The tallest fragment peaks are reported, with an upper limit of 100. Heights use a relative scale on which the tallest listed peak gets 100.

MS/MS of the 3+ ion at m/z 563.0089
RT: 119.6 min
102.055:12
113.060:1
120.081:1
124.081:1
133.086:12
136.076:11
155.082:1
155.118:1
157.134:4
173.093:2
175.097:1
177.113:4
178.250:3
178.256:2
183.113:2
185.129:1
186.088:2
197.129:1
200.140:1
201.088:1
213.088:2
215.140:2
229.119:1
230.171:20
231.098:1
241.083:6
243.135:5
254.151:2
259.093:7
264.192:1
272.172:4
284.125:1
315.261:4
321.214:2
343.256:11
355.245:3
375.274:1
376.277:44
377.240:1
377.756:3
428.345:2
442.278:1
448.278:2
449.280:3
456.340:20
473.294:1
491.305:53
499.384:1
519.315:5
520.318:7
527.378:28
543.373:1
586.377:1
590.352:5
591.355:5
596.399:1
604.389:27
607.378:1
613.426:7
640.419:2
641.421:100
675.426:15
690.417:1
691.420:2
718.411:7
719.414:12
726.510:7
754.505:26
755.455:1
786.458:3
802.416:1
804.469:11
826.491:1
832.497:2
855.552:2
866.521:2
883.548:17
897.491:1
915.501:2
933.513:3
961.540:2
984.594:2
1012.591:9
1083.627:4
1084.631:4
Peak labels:
* 376.277 = y1 +K(+229.16)
* 491.305 = y2 +D
* 604.389 = y3 +L
* 675.426 = y4 +A
* 804.469 = y5 +E
* 933.513 = y6 +E
* 343.256 = b1 +(+229.16)-L
* 456.340 = b2 +L
* 527.378 = b3 +A
* 641.421 = b4 +N
* 754.505 = b5 +I
* 883.548 = b6 +E
* 1012.591 = b7 +E
* 1083.627 = b8 +A
* 473.294 = y2-H2O
* 586.377 = y3-H2O
* 786.458 = y5-H2O
* 915.501 = y6-H2O
* 866.521 = b6-NH3
* 315.261 = a1
* 428.345 = a2
* 499.384 = a3
* 613.426 = a4
* 726.510 = a5
* 855.552 = a6
* 984.594 = a7
* 157.134 = int(LA-CO)
* 173.093 = int(EA-CO)
* 185.129 = int(LA)
* 186.088 = int(AN)
* 201.088 = int(EA)
* 215.140 = int(IE-CO)
* 229.119 = int(LD)
* 231.098 = int(EE-CO)
* 241.083 = int(EE-H2O)
* 243.135 = int(IE)
* 259.093 = int(EE)
* 102.055 = E immonium
* 230.171 = whole tag
* 1084.631 = b8 M+1
Putative IDs:
1) (+229.16)-LLANIEEALDK(+229.16) - 0.99
Formula: C70[13C]8H133N15[15N]2O23
Monoisotopic mass: 1685.9969 Da
Mass error: +4.7 ppm
Cleavages seen: 10 of 10
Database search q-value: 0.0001
Source protein: Citrate lyase alpha chain (Dhaf_4206, B8FTX1)
Organism: Desulfitobacterium hafniense
Measured neutral mass: 1686.005 Da

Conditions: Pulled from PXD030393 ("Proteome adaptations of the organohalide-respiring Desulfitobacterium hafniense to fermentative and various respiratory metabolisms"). The sample derives from Desulfitobacterium hafniense DCB-2. The sample: strain: DCB-2; material: cells; extract: OFF-Gel peptide fraction; fraction: 01. Cleavage enzyme: trypsin. Run on Orbitrap Fusion Lumos, fragmented with HCD.